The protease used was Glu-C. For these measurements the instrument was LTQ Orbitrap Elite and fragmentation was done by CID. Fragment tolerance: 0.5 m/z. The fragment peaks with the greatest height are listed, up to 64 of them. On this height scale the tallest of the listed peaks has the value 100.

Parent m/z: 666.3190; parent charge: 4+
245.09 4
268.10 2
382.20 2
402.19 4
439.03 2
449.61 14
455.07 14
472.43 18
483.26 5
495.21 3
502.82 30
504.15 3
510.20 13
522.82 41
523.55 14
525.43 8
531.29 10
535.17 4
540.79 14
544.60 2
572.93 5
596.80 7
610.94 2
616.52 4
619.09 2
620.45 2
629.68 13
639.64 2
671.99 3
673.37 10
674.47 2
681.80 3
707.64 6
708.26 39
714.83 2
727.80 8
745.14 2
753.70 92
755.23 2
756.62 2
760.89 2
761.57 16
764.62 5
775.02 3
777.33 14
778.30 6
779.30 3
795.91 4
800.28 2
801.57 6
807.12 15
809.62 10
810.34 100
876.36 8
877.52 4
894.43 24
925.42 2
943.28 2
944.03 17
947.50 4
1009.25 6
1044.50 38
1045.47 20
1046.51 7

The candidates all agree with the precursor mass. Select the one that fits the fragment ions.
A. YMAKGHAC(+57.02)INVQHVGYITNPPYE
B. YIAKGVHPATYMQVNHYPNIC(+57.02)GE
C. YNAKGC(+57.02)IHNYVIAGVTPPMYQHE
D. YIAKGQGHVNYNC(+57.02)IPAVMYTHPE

Result: D, YIAKGQGHVNYNC(+57.02)IPAVMYTHPE. A count of matched b and y ions gives 4 for A, 3 for B, 12 for C and 25 for D.

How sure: 99%
Fragment ions: 245.09 is y2, 382.20 is y3, 449.61 is b12³⁺, 483.26 is y4, 502.82 is b13³⁺, 522.82 is y9²⁺, 616.52 is b11²⁺, 629.68 is b17³⁺, 673.37 is b12²⁺ or b18³⁺, 727.80 is b19³⁺, 753.70 is b13²⁺, 777.33 is y6, 778.30 is y6+i, 807.12 is b21³⁺, 810.34 is b14²⁺, 876.36 is y7, 877.52 is y7+i, 894.43 is b16²⁺, 947.50 is y8, 1009.25 is b18²⁺, 1044.50 is y9, 1045.47 is y9+i